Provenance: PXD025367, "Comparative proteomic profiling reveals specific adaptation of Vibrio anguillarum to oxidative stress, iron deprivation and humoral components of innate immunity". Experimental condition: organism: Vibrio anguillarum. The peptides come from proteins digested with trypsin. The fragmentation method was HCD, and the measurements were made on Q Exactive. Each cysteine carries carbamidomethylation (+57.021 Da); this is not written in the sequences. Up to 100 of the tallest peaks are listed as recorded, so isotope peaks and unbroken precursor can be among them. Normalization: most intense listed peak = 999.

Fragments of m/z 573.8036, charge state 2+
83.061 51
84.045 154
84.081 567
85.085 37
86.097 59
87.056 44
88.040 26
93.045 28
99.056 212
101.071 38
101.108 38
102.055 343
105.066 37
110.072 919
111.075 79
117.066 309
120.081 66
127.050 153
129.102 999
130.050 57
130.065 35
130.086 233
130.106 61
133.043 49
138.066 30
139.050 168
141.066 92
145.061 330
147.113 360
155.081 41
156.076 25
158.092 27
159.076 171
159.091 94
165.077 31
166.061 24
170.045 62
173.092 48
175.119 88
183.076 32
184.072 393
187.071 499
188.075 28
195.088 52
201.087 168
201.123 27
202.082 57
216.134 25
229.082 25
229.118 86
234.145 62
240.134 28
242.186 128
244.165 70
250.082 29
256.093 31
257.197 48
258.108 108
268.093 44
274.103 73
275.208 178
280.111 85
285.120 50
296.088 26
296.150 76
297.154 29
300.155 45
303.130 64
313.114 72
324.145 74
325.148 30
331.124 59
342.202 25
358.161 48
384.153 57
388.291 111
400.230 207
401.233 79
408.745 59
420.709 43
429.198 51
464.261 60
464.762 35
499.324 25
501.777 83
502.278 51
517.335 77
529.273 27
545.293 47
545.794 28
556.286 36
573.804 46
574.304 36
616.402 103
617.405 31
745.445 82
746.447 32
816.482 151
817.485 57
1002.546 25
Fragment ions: 84.045 imm E-H2O, 84.081 imm K-NH3, 85.085 imm K-NH3+i, 86.097 imm L/I, 101.108 imm K, 102.055 imm E, 117.066 a2, 127.050 b2-H2O, 129.102 y1-H2O, 130.086 y1-NH3, 145.061 b2, 147.113 y1, 184.072 b3-H2O, 202.082 b3, 256.093 int SGE-H2O, 257.197 y2-H2O, 258.108 int GEA, 274.103 int SGE, 275.208 y2, 300.155 int AEV, 303.130 a4, 313.114 b4-H2O, 331.124 b4, 342.202 int VEL, 358.161 int EVE, 384.153 b5-H2O, 388.291 y3, 400.230 y7-NH3(2+), 408.745 y7(2+), 429.198 int EAEV, 464.261 y8-H2O(2+), 464.762 y8-H2O(2+)+i, 499.324 y4-H2O, 501.777 y9(2+), 502.278 y9(2+)+i, 517.335 y4, 545.293 y10(2+), 545.794 y10(2+)+i, 573.804 prec(2+), 574.304 prec(2+)+i, 616.402 y5, 617.405 y5+i, 745.445 y6, 746.447 y6+i, 816.482 y7, 817.485 y7+i, 1002.546 y9
Ranking:
1. GSGEAEVELKK: high, 99%
Modifications: none
Calculated mass: 1145.5928 Da
Error: -0.1 ppm
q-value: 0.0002